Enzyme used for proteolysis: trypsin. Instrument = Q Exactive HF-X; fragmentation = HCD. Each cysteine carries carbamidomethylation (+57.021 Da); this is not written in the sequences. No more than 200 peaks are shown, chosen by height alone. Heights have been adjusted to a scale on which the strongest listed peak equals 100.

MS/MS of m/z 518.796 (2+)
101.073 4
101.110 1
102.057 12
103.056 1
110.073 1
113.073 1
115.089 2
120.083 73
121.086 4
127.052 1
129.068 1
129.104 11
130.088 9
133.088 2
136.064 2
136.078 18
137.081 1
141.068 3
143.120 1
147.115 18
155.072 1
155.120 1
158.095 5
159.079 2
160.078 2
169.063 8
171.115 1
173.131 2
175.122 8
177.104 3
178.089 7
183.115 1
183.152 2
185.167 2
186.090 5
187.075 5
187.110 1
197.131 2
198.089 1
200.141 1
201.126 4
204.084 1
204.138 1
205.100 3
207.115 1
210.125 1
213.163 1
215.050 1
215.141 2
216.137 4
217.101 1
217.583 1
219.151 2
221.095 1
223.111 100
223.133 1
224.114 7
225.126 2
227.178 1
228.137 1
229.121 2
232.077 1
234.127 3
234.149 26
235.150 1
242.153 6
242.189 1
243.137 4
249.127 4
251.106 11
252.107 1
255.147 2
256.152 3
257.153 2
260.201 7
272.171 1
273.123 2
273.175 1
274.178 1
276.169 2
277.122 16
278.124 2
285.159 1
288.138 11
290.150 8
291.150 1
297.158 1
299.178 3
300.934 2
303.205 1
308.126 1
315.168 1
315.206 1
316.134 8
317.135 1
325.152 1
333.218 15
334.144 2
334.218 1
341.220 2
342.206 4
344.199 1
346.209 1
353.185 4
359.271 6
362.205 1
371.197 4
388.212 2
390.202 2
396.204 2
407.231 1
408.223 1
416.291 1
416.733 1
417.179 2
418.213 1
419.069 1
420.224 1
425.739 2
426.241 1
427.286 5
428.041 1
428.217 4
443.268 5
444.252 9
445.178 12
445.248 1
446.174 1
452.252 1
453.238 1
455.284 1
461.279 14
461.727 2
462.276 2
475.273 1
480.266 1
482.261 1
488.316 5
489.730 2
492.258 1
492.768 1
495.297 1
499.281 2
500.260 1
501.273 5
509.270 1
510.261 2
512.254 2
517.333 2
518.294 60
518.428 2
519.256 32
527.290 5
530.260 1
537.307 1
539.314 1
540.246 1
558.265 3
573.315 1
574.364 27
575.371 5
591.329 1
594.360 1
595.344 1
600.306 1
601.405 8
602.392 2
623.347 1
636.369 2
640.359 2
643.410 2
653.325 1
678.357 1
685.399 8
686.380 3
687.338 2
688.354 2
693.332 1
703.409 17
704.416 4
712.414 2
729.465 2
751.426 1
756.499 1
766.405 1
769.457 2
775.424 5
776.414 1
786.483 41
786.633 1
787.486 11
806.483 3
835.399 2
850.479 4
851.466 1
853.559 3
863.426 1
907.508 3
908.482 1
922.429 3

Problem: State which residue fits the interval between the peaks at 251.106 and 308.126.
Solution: With a residue mass of 57.021, glycine (G) matches the gap of 57.020.

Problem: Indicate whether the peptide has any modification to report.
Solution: No reportable modification.

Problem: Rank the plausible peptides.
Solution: SYGQLEVLK (confident, 99%)

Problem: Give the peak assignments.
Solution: 223.111 a(2), 786.483 y(7), 147.115 y(1), 136.078 immonium Y, 102.057 immonium E, 787.486 y(7) M+1, 251.106 b(2), 129.104 y(1)-H2O, 130.088 y(1)-NH3, 601.405 y(5), 224.114 a(2) M+1, 260.201 y(2), 359.271 y(3), 488.316 y(4), 353.185 internal QLE-H2O, 371.197 internal QLE, 101.073 immonium Q, 342.206 internal LEV, 299.178 internal GQL, 729.465 y(6), 769.457 y(7)-NH3, 308.126 b(3), 475.273 y(8)++, 137.081 immonium Y M+1, 252.107 b(2) M+1, 242.189 y(2)-H2O, 101.110 immonium K
Likely co-fragmented peptide: EGFELQVSK, charge 2, m/z 518.78; its peaks: 187.075 b(2), 234.149 y(2), 333.218 y(3), 334.144 b(3), 461.279 y(4), 574.364 y(5), 703.409 y(6), 850.479 y(7), 907.508 y(8)